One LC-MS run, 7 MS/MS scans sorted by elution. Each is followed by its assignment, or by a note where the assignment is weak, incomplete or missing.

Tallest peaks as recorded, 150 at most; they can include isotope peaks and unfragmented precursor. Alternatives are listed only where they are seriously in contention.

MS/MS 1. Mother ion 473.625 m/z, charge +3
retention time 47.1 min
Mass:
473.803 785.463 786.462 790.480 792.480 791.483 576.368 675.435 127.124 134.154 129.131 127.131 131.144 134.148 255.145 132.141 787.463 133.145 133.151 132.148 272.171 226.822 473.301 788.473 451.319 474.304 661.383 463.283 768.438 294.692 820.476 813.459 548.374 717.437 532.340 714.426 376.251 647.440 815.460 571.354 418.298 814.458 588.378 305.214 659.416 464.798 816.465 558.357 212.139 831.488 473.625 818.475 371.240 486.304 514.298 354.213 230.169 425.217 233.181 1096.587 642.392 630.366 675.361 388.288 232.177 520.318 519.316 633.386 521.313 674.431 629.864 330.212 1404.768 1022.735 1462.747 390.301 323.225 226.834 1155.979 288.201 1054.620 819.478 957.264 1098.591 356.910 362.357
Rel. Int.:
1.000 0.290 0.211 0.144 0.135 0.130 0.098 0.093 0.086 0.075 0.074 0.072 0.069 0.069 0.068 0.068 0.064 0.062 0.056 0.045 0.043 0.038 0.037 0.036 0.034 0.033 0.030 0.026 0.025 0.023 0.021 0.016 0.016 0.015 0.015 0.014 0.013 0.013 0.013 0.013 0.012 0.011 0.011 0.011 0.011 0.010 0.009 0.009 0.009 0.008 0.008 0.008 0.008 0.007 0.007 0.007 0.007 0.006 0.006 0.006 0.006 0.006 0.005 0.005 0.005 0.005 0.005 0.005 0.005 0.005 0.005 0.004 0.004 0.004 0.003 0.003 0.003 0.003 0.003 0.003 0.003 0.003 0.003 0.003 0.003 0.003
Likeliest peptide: (+304.21)-LNEVAHK(+304.21)
Reliability: highly likely
Identified fragments: 127.124 -> tag reporter, 127.131 -> tag reporter, 129.131 -> tag reporter, 131.144 -> tag reporter, 132.141 -> tag reporter, 132.148 -> tag reporter, 133.145 -> tag reporter, 133.151 -> tag reporter, 134.148 -> tag reporter, 134.154 -> tag reporter, 294.692 -> y2(2+), 305.214 -> cleaved tag, 330.212 -> y3(2+), 390.301 -> a1, 418.298 -> b1, 451.319 -> y1, 473.625 -> precursor(3+), 532.340 -> b2, 571.354 -> y2-NH3, 588.378 -> y2, 633.386 -> a3, 642.392 -> y3-NH3, 659.416 -> y3, 661.383 -> b3, 831.488 -> b5

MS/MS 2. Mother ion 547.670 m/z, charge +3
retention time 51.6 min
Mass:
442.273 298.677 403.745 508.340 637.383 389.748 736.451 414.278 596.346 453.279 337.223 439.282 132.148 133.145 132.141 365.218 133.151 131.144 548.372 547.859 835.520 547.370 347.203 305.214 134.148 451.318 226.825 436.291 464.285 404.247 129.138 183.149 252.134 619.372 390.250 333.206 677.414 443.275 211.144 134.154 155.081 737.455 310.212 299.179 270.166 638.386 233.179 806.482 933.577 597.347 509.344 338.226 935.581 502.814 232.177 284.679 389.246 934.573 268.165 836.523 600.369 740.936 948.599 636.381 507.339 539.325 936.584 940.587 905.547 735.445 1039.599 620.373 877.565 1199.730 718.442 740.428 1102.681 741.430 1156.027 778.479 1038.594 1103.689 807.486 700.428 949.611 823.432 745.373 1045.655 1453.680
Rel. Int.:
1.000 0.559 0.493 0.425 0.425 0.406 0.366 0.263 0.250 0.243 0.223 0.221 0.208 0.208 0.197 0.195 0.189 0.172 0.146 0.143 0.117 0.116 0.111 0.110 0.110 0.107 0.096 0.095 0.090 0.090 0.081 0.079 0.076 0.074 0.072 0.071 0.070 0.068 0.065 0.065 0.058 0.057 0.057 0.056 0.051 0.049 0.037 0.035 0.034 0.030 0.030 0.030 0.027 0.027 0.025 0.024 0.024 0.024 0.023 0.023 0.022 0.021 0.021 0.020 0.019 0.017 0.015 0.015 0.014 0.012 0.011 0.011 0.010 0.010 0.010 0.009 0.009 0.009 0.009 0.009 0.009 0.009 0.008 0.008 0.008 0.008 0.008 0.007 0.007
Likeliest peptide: (+304.21)-HPGPLVVEGK(+304.21)
Reliability: almost certain
Identified fragments: 129.138 -> tag reporter, 131.144 -> tag reporter, 132.141 -> tag reporter, 132.148 -> tag reporter, 133.145 -> tag reporter, 133.151 -> tag reporter, 134.148 -> tag reporter, 134.154 -> tag reporter, 155.081 -> int(PG), 183.149 -> int(PL-CO), 211.144 -> int(PL), 252.134 -> int(PGP), 268.165 -> int(GPL), 270.166 -> b2(2+), 298.677 -> b3(2+), 299.179 -> b3(2+) 13C, 305.214 -> cleaved tag, 310.212 -> int(PLV), 347.203 -> b4(2+), 365.218 -> int(PGPL), 403.745 -> b5(2+), 404.247 -> b5(2+) 13C, 414.278 -> a1, 442.273 -> b1, 443.275 -> b1 13C, 451.318 -> y1, 453.279 -> b6(2+), 464.285 -> int(PGPLV), 502.814 -> b7(2+), 508.340 -> y2, 509.344 -> y2 13C, 539.325 -> b2, 596.346 -> b3, 597.347 -> b3 13C, 600.369 -> y9(2+), 619.372 -> y3-H2O, 620.373 -> y3-H2O 13C, 637.383 -> y3, 638.386 -> y3 13C, 718.442 -> y4-H2O, 736.451 -> y4, 737.455 -> y4 13C, 806.482 -> b5, 807.486 -> b5 13C, 835.520 -> y5, 836.523 -> y5 13C, 905.547 -> b6, 948.599 -> y6, 949.611 -> y6 13C, 1045.655 -> y7, 1102.681 -> y8, 1103.689 -> y8 13C, 1199.730 -> y9

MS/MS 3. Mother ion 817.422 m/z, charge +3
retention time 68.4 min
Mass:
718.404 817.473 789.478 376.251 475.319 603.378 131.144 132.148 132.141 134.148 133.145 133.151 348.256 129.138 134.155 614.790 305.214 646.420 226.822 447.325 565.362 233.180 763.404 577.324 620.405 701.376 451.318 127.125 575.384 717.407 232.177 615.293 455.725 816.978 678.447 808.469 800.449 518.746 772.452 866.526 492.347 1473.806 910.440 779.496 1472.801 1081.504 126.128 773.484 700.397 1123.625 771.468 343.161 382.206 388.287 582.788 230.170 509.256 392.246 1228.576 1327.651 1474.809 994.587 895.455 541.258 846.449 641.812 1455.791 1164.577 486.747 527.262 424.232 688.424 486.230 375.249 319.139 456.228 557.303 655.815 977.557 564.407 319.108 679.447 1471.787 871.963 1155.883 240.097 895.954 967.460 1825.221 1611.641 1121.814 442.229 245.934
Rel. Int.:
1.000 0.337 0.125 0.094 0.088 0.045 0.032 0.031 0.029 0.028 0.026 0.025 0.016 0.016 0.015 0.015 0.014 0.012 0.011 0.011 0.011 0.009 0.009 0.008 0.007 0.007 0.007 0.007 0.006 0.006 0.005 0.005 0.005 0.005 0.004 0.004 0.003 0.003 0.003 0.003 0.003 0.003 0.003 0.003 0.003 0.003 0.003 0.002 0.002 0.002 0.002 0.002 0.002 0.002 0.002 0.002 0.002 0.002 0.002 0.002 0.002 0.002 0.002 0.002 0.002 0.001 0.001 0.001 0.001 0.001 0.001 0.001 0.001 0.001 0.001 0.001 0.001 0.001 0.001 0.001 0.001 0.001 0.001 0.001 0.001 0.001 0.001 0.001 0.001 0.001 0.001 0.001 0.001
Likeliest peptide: (+304.21)-SGGAWM(+15.99)GNFVEQSTLNK(+304.21)
Reliability: about even
Identified fragments: 126.128 -> tag reporter, 127.125 -> tag reporter, 129.138 -> tag reporter, 131.144 -> tag reporter, 132.141 -> tag reporter, 132.148 -> tag reporter, 133.145 -> tag reporter, 133.151 -> tag reporter, 134.148 -> tag reporter, 134.155 -> tag reporter, 305.214 -> cleaved tag, 392.246 -> b1, 451.318 -> y1, 565.362 -> y2, 577.324 -> b4, 678.447 -> y3, 679.447 -> y3 13C, 763.404 -> b5, 779.496 -> y4, 866.526 -> y5, 910.440 -> b6, 967.460 -> b7, 977.557 -> y6-NH3, 994.587 -> y6, 1081.504 -> b8, 1123.625 -> y7, 1164.577 -> b9-CH4SO, 1228.576 -> b9, 1327.651 -> b10

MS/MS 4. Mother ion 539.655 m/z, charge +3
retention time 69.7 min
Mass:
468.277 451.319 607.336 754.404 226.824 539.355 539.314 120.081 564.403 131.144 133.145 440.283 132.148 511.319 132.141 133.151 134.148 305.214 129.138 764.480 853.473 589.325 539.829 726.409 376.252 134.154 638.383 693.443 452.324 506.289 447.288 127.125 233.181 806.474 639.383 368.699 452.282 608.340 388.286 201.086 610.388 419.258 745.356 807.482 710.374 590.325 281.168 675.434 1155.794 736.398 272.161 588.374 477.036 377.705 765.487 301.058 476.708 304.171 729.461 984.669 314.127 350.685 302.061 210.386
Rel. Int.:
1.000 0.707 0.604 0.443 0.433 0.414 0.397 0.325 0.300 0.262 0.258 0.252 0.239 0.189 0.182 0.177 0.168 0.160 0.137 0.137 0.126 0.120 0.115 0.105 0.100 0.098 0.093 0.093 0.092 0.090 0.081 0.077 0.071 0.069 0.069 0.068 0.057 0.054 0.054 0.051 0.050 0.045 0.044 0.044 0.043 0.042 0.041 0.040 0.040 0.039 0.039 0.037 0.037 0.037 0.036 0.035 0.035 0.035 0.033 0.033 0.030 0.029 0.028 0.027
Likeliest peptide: (+304.21)-SNTFVAELK(+304.21)
Reliability: almost certain
Identified fragments: 120.081 -> F immonium, 127.125 -> tag reporter, 129.138 -> tag reporter, 131.144 -> tag reporter, 132.141 -> tag reporter, 132.148 -> tag reporter, 133.145 -> tag reporter, 133.151 -> tag reporter, 134.148 -> tag reporter, 134.154 -> tag reporter, 201.086 -> int(AE), 305.214 -> cleaved tag, 451.319 -> y1, 452.324 -> y1 13C, 506.289 -> b2, 564.403 -> y2, 589.325 -> b3-H2O, 590.325 -> b3-H2O 13C, 607.336 -> b3, 608.340 -> b3 13C, 675.434 -> y3-H2O, 693.443 -> y3, 726.409 -> a4, 736.398 -> b4-H2O, 754.404 -> b4, 764.480 -> y4, 765.487 -> y4 13C, 853.473 -> b5

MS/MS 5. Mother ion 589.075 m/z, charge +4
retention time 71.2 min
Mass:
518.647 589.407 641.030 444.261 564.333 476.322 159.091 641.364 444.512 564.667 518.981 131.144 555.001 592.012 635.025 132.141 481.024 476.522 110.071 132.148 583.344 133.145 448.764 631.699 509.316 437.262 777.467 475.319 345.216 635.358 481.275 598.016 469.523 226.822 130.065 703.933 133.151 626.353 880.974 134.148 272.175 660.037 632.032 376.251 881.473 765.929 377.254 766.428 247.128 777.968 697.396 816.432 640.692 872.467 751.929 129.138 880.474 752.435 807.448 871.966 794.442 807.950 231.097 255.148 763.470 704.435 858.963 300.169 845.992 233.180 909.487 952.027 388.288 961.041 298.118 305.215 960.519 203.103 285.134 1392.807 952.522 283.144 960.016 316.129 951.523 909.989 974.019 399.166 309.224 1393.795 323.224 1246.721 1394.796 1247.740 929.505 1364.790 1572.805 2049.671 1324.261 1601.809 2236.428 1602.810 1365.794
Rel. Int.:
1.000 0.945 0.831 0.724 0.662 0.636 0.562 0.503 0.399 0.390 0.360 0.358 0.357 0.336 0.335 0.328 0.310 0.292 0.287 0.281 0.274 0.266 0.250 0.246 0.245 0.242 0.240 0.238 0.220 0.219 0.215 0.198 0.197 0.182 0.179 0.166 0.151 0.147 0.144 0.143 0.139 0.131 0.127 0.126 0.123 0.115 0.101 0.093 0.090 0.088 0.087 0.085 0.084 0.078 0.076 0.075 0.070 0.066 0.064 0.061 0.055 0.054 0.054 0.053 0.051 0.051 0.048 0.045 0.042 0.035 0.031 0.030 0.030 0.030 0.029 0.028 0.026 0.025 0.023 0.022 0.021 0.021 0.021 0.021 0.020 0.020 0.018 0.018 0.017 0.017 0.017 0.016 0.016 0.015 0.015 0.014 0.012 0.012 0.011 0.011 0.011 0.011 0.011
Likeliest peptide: (+304.21)-RIDK(+304.21)EGVFHTEWLD
Reliability: highly likely
Identified fragments: 110.071 -> H immonium, 129.138 -> tag reporter, 131.144 -> tag reporter, 132.141 -> tag reporter, 132.148 -> tag reporter, 133.145 -> tag reporter, 133.151 -> tag reporter, 134.148 -> tag reporter, 159.091 -> W immonium, 247.128 -> y2, 305.215 -> cleaved tag, 345.216 -> b3(2+), 518.647 -> b8(3+), 518.981 -> b8(3+) 13C, 564.333 -> b9(3+), 564.667 -> b9(3+) 13C, 598.016 -> b10(3+), 641.030 -> b11(3+), 641.364 -> b11(3+) 13C, 703.933 -> b7(2+), 704.435 -> b7(2+) 13C, 777.467 -> b8(2+), 777.968 -> b8(2+) 13C, 845.992 -> b9(2+), 952.027 -> b11-H2O(2+), 952.522 -> b11-H2O(2+) 13C, 961.041 -> b11(2+)

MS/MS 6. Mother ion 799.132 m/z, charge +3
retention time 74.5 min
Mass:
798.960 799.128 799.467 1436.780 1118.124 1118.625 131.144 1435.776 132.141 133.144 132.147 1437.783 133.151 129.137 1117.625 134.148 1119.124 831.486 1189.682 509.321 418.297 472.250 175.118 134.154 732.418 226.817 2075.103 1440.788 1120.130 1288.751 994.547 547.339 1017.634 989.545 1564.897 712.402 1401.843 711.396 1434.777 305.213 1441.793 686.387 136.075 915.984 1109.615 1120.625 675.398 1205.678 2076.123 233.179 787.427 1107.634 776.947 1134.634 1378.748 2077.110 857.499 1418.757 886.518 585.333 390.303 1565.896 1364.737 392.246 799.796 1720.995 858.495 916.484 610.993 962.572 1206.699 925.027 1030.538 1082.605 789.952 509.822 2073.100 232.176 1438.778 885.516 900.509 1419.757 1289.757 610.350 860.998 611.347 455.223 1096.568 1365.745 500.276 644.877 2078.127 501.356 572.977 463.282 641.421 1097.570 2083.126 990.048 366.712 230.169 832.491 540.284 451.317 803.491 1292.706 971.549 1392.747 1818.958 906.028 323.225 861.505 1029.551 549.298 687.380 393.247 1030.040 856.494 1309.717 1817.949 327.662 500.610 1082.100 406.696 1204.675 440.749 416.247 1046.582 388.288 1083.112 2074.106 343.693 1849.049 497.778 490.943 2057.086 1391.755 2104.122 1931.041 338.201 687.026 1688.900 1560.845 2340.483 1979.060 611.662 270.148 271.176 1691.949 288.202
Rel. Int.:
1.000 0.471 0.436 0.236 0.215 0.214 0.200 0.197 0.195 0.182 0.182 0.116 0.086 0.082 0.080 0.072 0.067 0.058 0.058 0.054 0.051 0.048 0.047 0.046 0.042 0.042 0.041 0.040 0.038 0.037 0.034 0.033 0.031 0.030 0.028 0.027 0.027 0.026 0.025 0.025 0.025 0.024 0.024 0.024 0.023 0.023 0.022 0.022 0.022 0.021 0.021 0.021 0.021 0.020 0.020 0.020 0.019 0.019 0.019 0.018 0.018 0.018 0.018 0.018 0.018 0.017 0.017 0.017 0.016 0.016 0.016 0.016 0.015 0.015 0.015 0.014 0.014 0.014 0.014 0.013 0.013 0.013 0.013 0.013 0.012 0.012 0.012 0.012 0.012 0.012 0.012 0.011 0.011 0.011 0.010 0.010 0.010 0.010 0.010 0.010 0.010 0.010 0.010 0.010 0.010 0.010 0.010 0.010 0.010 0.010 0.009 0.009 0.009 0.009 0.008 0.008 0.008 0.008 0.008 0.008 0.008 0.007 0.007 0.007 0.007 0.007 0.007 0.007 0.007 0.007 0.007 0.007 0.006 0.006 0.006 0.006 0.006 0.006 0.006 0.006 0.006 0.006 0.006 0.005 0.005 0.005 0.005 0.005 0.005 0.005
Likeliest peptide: (+304.21)-IEQGVYLVGDK(+304.21)LPAER
Reliability: almost certain
Identified fragments: 129.137 -> tag reporter, 131.144 -> tag reporter, 132.141 -> tag reporter, 132.147 -> tag reporter, 133.144 -> tag reporter, 133.151 -> tag reporter, 134.148 -> tag reporter, 134.154 -> tag reporter, 136.075 -> Y immonium, 175.118 -> y1, 305.213 -> cleaved tag, 390.303 -> a1, 418.297 -> b1, 455.223 -> y4-NH3, 472.250 -> y4, 509.321 -> y6(2+), 509.822 -> y6(2+) 13C, 547.339 -> b2, 585.333 -> y5, 644.877 -> y9(2+), 675.398 -> b3, 732.418 -> b4, 799.128 -> precursor(3+), 799.467 -> precursor(3+) 13C, 799.796 -> precursor(3+) 13C2, 803.491 -> a5, 831.486 -> b5, 832.491 -> b5 13C, 860.998 -> y13(2+), 861.505 -> y13(2+) 13C, 906.028 -> b11(2+), 925.027 -> y14(2+), 962.572 -> b12(2+), 989.545 -> y15(2+), 990.048 -> y15(2+) 13C, 994.547 -> b6, 1017.634 -> y6, 1107.634 -> b7, 1189.682 -> y8, 1206.699 -> b8, 1288.751 -> y9, 1289.757 -> y9 13C, 1378.748 -> b10, 1401.843 -> y10, 1564.897 -> y11, 1565.896 -> y11 13C, 1720.995 -> y13, 1849.049 -> y14

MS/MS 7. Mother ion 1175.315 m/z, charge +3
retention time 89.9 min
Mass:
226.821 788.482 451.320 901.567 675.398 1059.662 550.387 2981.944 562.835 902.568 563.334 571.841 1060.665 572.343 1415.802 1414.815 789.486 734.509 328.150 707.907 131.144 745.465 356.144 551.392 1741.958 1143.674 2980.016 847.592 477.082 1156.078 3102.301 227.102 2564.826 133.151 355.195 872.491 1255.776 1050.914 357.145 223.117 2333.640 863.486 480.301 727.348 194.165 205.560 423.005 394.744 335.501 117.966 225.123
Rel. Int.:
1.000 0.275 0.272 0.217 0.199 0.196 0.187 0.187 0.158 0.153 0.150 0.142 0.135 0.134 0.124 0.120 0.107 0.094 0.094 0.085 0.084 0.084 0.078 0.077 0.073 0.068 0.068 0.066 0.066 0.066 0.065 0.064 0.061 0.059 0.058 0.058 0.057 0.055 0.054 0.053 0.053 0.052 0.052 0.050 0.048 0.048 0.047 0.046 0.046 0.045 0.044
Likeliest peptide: (+304.21)-LGAEIIGTTLSGYTTPETPEEPDLALVK(+304.21)
Reliability: highly likely
Identified fragments: 131.144 -> tag reporter, 133.151 -> tag reporter, 328.150 -> int(TPE), 356.144 -> int(PEE), 451.320 -> y1, 550.387 -> y2, 551.392 -> y2 13C, 675.398 -> b4, 707.907 -> y10(2+), 734.509 -> y4, 788.482 -> b5, 789.486 -> b5 13C, 847.592 -> y5, 901.567 -> b6, 902.568 -> b6 13C, 1059.662 -> y7, 1060.665 -> y7 13C, 1414.815 -> y10, 1741.958 -> y13

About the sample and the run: Peptides were generated by digestion with trypsin. The mass spectrometer used for acquisition was Orbitrap Fusion Lumos.